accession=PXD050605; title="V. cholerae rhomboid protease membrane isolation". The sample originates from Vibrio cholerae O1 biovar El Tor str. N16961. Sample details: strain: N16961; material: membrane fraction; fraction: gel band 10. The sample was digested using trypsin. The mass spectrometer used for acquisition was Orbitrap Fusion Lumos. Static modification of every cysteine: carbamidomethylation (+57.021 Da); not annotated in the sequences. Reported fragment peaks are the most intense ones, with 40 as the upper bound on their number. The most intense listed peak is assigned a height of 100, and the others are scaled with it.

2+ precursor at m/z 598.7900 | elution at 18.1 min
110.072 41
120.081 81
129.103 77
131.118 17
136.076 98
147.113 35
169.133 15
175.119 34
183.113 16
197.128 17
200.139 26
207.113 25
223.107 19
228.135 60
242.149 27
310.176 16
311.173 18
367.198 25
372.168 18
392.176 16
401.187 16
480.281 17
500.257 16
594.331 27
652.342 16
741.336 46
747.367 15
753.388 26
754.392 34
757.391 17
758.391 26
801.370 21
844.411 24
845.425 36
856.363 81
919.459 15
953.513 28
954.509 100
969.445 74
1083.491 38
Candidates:
- INIDSNAMYR	99%
Modifications: none; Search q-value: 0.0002; Protein's organism: Vibrio cholerae; Measured neutral mass: 1195.565 Da; Order not fixed by the main ion series: S5-Y9
Peaks accounted for: y1 +R 175.119; y6 741.336; y7 +D 856.363; y8 +I 969.445; y9 +N 1083.491; b2 +IN 228.135; a2 200.139; immonium Y 136.076